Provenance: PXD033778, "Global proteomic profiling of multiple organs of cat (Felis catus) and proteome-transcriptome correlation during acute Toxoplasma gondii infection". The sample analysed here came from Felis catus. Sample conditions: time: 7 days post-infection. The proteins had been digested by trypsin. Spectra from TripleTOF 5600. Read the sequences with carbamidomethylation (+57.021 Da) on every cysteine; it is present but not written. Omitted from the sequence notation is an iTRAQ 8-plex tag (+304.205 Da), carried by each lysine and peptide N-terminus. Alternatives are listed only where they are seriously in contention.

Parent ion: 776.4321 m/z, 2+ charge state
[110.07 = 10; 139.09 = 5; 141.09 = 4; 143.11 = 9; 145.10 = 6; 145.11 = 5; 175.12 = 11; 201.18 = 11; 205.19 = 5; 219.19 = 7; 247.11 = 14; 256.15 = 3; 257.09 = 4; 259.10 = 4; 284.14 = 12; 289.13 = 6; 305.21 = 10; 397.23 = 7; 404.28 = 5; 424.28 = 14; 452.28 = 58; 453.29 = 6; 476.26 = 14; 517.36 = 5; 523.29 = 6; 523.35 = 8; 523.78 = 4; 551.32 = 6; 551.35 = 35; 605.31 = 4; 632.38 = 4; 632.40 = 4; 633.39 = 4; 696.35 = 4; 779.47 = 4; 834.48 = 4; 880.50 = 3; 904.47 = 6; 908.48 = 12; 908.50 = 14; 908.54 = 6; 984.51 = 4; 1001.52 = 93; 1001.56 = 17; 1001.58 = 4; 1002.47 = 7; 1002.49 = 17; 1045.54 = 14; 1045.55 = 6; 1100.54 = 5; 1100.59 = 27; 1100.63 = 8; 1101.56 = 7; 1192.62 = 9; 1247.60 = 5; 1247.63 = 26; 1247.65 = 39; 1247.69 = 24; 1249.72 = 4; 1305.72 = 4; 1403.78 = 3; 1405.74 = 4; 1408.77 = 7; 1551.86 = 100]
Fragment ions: y1 (175.12), y4 (476.26), y5 (605.31), y7 (904.47), y8 (1001.52), y9 (1100.59), b1 (452.28), b2 (551.35), b4 (834.48), y2-NH3 (289.13), y8-NH3 (984.51), a1 (424.28), a2 (523.35), p (1551.86), cleaved tag (305.21)
Leading candidate: FVPWIEGIMR, 0.99
Formula: C67[13C]7H114N17[15N]O16S
Calculated mass: 1550.8586 Da
Precursor error: -5.8 ppm
Matched intensity: 49%
Cleavages seen: 7 of 9
Protein match: Plasminogen (PLG, A0ABI7ZLQ3)
Organism: Felis catus
Order taken from the database: G7-M9